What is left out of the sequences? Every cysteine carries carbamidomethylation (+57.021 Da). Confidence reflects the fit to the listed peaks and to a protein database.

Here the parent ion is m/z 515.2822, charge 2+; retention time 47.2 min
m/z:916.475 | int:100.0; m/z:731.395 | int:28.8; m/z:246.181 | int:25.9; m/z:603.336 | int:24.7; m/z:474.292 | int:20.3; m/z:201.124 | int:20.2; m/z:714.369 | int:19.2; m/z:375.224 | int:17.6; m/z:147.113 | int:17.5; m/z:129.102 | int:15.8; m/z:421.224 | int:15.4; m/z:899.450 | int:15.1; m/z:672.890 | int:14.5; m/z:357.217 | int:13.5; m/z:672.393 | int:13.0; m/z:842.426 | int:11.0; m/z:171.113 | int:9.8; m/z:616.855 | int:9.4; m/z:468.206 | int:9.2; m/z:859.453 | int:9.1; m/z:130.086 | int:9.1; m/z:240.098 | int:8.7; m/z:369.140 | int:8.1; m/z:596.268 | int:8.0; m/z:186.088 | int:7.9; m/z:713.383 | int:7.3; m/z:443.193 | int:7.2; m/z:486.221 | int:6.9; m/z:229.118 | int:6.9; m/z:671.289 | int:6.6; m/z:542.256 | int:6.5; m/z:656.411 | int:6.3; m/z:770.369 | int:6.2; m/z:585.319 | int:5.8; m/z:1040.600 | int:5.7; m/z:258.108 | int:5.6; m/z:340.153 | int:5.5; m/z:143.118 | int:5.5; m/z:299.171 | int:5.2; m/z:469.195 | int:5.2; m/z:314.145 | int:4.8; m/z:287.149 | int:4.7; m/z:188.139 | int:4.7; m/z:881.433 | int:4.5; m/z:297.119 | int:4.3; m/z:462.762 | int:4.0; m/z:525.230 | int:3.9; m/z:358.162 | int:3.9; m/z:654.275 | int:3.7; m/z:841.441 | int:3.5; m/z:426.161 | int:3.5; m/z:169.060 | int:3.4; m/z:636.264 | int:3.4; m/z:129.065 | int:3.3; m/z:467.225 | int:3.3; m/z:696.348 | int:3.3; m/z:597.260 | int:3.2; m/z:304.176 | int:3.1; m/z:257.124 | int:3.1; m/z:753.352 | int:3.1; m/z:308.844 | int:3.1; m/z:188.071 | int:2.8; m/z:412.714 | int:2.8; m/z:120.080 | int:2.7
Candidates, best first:
1. QGLPATSDIK [0.98]
Mods: none
Precursor error: -0.4 ppm
Bond coverage: 5 of 9
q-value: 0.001
Source protein: Phospholipid-transporting ATPase IA (ATP8A1, Q9Y2Q0)
Taxon: Homo sapiens
Observed mass: 1028.550 Da
Peak labels:
m/z:916.475 | int:100.0 | id:unassigned; m/z:731.395 | int:28.8 | id:y7; m/z:246.181 | int:25.9 | id:unassigned; m/z:603.336 | int:24.7 | id:unassigned; m/z:474.292 | int:20.3 | id:unassigned; m/z:201.124 | int:20.2 | id:unassigned; m/z:714.369 | int:19.2 | id:y7-NH3; m/z:375.224 | int:17.6 | id:y3; m/z:147.113 | int:17.5 | id:y1; m/z:129.102 | int:15.8 | id:y1-H2O; m/z:421.224 | int:15.4 | id:unassigned; m/z:899.450 | int:15.1 | id:unassigned; m/z:672.890 | int:14.5 | id:unassigned; m/z:357.217 | int:13.5 | id:y3-H2O; m/z:672.393 | int:13.0 | id:unassigned; m/z:842.426 | int:11.0 | id:unassigned; m/z:171.113 | int:9.8 | id:unassigned; m/z:616.855 | int:9.4 | id:unassigned; m/z:468.206 | int:9.2 | id:unassigned; m/z:859.453 | int:9.1 | id:unassigned; m/z:130.086 | int:9.1 | id:y1-NH3; m/z:240.098 | int:8.7 | id:unassigned; m/z:369.140 | int:8.1 | id:unassigned; m/z:596.268 | int:8.0 | id:unassigned; m/z:186.088 | int:7.9 | id:b2; m/z:713.383 | int:7.3 | id:y7-H2O; m/z:443.193 | int:7.2 | id:unassigned; m/z:486.221 | int:6.9 | id:unassigned; m/z:229.118 | int:6.9 | id:unassigned; m/z:671.289 | int:6.6 | id:unassigned; m/z:542.256 | int:6.5 | id:unassigned; m/z:656.411 | int:6.3 | id:unassigned; m/z:770.369 | int:6.2 | id:b8; m/z:585.319 | int:5.8 | id:unassigned; m/z:1040.600 | int:5.7 | id:unassigned; m/z:258.108 | int:5.6 | id:unassigned; m/z:340.153 | int:5.5 | id:unassigned; m/z:143.118 | int:5.5 | id:unassigned; m/z:299.171 | int:5.2 | id:b3; m/z:469.195 | int:5.2 | id:unassigned; m/z:314.145 | int:4.8 | id:unassigned; m/z:287.149 | int:4.7 | id:unassigned; m/z:188.139 | int:4.7 | id:unassigned; m/z:881.433 | int:4.5 | id:unassigned; m/z:297.119 | int:4.3 | id:unassigned; m/z:462.762 | int:4.0 | id:unassigned; m/z:525.230 | int:3.9 | id:unassigned; m/z:358.162 | int:3.9 | id:unassigned; m/z:654.275 | int:3.7 | id:unassigned; m/z:841.441 | int:3.5 | id:unassigned; m/z:426.161 | int:3.5 | id:unassigned; m/z:169.060 | int:3.4 | id:b2-NH3; m/z:636.264 | int:3.4 | id:unassigned; m/z:129.065 | int:3.3 | id:unassigned; m/z:467.225 | int:3.3 | id:unassigned; m/z:696.348 | int:3.3 | id:unassigned; m/z:597.260 | int:3.2 | id:unassigned; m/z:304.176 | int:3.1 | id:unassigned; m/z:257.124 | int:3.1 | id:unassigned; m/z:753.352 | int:3.1 | id:unassigned; m/z:308.844 | int:3.1 | id:unassigned; m/z:188.071 | int:2.8 | id:unassigned; m/z:412.714 | int:2.8 | id:unassigned; m/z:120.080 | int:2.7 | id:unassigned

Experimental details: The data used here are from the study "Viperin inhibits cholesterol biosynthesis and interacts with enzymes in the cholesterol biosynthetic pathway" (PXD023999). The sample originates from Homo sapiens. The study asks how the antiviral protein viperin affects cholesterol biosynthesis and which proteins it binds. FLAG-tagged viperin or empty vector was expressed in HEK293T cells, and anti-FLAG immunoprecipitates were analysed by label-free proteomics in triplicate to define the viperin interactome. The sample: strain: HEK293T; material: cells; genotype: 3x-FLAG-viperin overexpression; treatment: anti-FLAG pull-down; extract: anti-FLAG immunoprecipitation. The sample was digested using trypsin. Acquisition: HCD on Orbitrap Fusion.